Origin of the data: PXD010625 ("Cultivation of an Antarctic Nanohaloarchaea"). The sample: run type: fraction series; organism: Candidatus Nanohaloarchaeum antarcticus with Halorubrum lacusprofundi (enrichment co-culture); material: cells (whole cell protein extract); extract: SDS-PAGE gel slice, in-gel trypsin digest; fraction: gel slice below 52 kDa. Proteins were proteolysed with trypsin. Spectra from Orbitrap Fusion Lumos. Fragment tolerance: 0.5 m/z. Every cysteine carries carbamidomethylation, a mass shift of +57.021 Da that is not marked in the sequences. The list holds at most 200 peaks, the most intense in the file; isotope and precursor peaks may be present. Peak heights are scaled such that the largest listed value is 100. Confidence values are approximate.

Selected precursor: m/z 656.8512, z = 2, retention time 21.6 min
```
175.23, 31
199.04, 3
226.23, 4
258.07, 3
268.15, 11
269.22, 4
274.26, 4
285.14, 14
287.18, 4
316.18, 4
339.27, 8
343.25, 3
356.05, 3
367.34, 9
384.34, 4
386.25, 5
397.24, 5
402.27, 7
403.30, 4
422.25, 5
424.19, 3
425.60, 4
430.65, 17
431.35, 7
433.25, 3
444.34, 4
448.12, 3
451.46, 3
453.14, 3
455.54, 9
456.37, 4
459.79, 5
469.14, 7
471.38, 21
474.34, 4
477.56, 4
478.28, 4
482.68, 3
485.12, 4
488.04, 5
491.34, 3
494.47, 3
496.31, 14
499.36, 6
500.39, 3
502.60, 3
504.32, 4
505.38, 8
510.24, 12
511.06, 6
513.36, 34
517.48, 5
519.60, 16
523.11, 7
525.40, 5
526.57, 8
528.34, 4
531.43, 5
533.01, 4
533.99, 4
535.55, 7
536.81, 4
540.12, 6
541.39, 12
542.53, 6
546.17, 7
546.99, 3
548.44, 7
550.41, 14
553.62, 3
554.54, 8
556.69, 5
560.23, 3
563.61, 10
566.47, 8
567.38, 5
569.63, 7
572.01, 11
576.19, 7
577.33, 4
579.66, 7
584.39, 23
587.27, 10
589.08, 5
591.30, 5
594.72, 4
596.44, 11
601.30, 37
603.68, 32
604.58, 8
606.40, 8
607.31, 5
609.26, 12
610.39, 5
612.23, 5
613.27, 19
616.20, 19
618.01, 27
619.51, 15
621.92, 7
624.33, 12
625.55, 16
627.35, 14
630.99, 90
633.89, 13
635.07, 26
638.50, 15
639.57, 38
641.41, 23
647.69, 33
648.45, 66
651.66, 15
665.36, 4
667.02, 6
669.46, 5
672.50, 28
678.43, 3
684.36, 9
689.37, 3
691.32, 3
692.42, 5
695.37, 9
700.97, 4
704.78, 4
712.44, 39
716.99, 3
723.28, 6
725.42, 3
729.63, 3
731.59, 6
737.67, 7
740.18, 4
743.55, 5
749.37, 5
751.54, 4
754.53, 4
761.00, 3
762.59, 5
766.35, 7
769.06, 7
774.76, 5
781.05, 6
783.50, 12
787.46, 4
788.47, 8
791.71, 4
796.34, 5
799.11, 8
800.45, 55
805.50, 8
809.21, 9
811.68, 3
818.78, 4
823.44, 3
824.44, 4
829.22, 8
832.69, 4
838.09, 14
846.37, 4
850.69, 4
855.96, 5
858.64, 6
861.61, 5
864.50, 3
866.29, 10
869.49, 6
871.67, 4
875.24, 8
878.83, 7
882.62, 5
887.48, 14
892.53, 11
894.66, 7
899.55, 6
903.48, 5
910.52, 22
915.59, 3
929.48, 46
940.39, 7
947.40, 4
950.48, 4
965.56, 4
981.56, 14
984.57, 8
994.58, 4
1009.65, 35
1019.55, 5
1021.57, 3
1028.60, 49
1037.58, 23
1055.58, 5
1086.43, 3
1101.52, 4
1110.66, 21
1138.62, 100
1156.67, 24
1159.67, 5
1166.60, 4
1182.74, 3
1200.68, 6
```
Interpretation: AGRVEQAPTVER (high, 99%)
Elemental formula: C54H93N19O19; Precursor error: -1.3 ppm; Matched intensity: 34%; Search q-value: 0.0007; Residues the ladder does not order: A1-R3
Peak identities: 1138.62: b11+, 800.45: y7+, 1028.60: y9+, 929.48: y8+, 712.44: b7+, 601.30: y5+, 1009.65: b10+, 513.36: b5+, 647.69: p-H2O++, 175.23: y1+, 672.50: y6+, 584.39: y5-NH3+, 641.41: b6+, 910.52: b9+, 1110.66: a11+, 496.31: b5-NH3+, 285.14: b3+, 981.56: a10+, 783.50: y7-NH3+, 624.33: b6-NH3+, 268.15: b3-NH3+, 892.53: b9-H2O+, 367.34: b4-NH3+, 695.37: b7-NH3+, 504.32: y4+, 403.30: y3+, 384.34: b4+